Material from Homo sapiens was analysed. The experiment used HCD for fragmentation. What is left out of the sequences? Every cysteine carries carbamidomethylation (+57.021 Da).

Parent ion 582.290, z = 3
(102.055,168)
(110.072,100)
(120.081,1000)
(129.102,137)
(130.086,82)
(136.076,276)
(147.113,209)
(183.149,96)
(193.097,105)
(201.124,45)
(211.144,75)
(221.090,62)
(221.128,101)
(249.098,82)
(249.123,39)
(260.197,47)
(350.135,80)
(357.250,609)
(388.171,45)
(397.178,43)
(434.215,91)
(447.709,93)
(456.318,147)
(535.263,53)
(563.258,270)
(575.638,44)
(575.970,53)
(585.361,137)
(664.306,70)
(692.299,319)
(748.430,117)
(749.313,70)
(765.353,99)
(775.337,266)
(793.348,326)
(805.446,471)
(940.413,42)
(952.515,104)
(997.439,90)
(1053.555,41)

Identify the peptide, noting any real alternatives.
  RYNEETFGYEVPIK, probability 99%

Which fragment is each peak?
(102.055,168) [imm(E)]
(110.072,100) [?]
(120.081,1000) [imm(F)]
(129.102,137) [y1-H2O]
(130.086,82) [y1-NH3]
(136.076,276) [imm(Y)]
(147.113,209) [y1]
(183.149,96) [int PI-CO]
(193.097,105) [int GY-CO]
(201.124,45) [?]
(211.144,75) [int PI]
(221.090,62) [int GY]
(221.128,101) [int TF-CO]
(249.098,82) [?]
(249.123,39) [int TF]
(260.197,47) [y2]
(350.135,80) [int GYE]
(357.250,609) [y3]
(388.171,45) [b6-H2O++]
(397.178,43) [b6++]
(434.215,91) [b3]
(447.709,93) [?]
(456.318,147) [y4]
(535.263,53) [a4]
(563.258,270) [b4]
(575.638,44) [?]
(575.970,53) [?]
(585.361,137) [y5]
(664.306,70) [a5]
(692.299,319) [b5]
(748.430,117) [y6]
(749.313,70) [?]
(765.353,99) [a6]
(775.337,266) [b6-H2O]
(793.348,326) [b6]
(805.446,471) [y7]
(940.413,42) [b7]
(952.515,104) [y8]
(997.439,90) [b8]
(1053.555,41) [y9]